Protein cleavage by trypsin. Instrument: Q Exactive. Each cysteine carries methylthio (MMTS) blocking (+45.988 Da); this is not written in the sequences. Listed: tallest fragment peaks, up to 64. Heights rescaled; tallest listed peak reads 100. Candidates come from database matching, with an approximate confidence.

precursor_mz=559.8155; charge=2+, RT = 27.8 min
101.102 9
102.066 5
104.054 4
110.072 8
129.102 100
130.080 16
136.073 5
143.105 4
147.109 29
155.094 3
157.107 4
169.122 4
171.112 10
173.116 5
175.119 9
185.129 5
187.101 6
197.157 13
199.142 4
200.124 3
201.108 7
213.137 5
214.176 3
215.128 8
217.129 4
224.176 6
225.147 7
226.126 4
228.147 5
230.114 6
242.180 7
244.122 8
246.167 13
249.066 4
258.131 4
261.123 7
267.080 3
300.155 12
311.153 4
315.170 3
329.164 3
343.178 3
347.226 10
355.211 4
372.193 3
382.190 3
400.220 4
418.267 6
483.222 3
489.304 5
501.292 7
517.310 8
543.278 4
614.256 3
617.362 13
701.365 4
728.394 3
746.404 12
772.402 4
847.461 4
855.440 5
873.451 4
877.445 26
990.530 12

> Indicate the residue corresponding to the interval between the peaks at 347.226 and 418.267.
The separation is 71.041, consistent with alanine (A) at residue mass 71.037.

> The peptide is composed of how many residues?
The peptide has 11 residues.

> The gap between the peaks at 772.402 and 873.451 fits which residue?
The gap is 101.049, which matches threonine (T), residue mass 101.048.

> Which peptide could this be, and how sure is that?
KLMEGAAATVK (99%)

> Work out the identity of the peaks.
y3: 347.226
y4: 418.267
y5: 489.304
y7: 617.362
y8: 746.404
y9: 877.445
y10: 990.530
b7: 701.365
b8: 772.402
b9: 873.451
y1-H2O: 129.102
y8-H2O: 728.394
b2-H2O: 224.176
b9-H2O: 855.440
imm. M: 104.054

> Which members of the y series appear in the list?
y3, y4, y5, y7, y8, y9 and y10.